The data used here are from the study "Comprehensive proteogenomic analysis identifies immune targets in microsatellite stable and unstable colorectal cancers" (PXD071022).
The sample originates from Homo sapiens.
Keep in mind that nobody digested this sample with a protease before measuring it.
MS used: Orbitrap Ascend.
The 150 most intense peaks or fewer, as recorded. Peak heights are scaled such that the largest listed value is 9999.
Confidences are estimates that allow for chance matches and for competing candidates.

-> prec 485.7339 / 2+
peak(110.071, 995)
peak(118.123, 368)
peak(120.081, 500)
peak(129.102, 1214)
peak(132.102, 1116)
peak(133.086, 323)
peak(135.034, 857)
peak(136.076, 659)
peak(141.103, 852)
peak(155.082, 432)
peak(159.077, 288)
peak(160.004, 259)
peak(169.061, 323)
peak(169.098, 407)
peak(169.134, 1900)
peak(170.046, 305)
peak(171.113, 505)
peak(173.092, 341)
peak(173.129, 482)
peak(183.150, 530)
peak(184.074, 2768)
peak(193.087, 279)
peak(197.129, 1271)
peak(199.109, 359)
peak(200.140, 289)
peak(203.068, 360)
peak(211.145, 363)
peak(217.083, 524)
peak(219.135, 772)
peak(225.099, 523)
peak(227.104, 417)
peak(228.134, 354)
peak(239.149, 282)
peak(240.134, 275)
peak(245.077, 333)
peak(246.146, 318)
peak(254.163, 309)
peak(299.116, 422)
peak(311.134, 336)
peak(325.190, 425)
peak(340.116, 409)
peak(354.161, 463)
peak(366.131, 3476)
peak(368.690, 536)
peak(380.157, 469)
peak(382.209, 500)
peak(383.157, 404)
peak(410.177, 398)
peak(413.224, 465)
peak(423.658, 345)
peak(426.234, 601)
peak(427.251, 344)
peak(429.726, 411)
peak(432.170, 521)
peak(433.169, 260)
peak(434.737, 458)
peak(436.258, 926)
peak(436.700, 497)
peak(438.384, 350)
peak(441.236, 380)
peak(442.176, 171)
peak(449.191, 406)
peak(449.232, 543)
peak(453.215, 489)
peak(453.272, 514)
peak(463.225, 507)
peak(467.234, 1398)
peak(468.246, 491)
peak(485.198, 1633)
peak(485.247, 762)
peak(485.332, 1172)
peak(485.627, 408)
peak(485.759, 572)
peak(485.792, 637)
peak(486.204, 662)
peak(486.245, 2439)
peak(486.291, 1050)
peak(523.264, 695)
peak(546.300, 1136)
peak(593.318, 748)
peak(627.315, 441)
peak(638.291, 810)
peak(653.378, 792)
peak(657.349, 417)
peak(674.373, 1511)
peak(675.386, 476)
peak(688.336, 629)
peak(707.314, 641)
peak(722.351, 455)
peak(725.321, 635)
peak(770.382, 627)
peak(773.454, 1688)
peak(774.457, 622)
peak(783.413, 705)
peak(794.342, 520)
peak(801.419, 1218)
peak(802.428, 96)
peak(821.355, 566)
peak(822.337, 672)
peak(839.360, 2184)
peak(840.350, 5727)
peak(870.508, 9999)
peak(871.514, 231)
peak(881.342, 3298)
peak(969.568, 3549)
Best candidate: GQSHLDSNI
How sure: probable, 90%
Modifications: none | Calculated monoisotopic mass: 969.4516 Da | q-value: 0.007 | Protein: Interferon regulatory factor 2 (IRF2, P14316) | Residues: 179-187 | Organism: Homo sapiens | Order taken from the database: G1-H4
Peak identities: y1 132.102 | y2 246.146 | b4 410.177 | b5 523.264 | b6 638.291 | b7 725.321 | b8 839.360 | y2-H2O 228.134 | b2-NH3 169.061 | b6-NH3^2 311.134 | b7-H2O 707.314 | b7-H2O^2 354.161 | b8-H2O 821.355 | b8-NH3 822.337 | imm. H 110.071